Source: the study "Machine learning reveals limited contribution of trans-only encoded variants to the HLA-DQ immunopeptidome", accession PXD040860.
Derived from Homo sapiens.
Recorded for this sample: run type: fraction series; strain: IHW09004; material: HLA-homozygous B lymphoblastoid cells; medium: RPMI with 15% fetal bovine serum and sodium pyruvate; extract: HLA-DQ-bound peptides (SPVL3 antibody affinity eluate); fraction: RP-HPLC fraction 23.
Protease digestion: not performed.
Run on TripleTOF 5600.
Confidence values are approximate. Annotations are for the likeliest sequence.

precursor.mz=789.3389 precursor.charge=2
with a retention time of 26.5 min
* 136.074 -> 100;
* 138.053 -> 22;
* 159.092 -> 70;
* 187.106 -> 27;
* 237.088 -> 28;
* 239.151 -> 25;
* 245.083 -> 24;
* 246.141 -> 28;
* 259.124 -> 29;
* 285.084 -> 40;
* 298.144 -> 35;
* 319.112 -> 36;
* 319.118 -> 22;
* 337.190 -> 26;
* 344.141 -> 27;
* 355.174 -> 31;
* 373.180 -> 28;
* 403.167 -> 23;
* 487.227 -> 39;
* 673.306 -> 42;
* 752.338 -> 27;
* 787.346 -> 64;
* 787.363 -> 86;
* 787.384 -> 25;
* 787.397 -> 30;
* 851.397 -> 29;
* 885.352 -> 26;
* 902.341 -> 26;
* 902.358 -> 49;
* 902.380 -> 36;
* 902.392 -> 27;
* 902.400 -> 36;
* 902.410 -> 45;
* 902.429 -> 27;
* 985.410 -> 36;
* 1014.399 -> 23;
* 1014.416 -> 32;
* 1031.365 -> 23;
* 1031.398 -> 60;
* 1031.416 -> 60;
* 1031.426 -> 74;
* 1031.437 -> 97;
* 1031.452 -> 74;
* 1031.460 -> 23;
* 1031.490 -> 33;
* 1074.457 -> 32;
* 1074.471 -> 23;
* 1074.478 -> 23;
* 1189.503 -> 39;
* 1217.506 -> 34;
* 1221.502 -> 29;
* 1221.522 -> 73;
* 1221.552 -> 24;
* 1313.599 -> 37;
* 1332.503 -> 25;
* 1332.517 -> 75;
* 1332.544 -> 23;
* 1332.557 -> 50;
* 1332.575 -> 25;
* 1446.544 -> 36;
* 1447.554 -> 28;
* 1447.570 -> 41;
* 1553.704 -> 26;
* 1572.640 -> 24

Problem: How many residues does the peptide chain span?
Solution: Residue count: 12.

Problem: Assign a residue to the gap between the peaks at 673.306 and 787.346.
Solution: Measured gap 114.040 versus residue mass 114.043: a match to asparagine (N).

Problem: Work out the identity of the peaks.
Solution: 246.141: y2; 373.180: b3; 487.227: b4; 673.306: b5; 787.346: b6; 902.380: b7; 1031.416: b8; 1217.506: b9; 1332.517: b10; 1446.544: b11; 344.141: y3-NH3; 355.174: b3-H2O; 885.352: b7-NH3; 1014.399: b8-NH3; 1189.503: a9; 159.092: imm W; 1447.554: b11+i; 1447.570: b11+i

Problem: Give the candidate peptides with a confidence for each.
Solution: DTRNWNDEWDNL
Reliability: high, 99%

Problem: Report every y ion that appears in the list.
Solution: y2.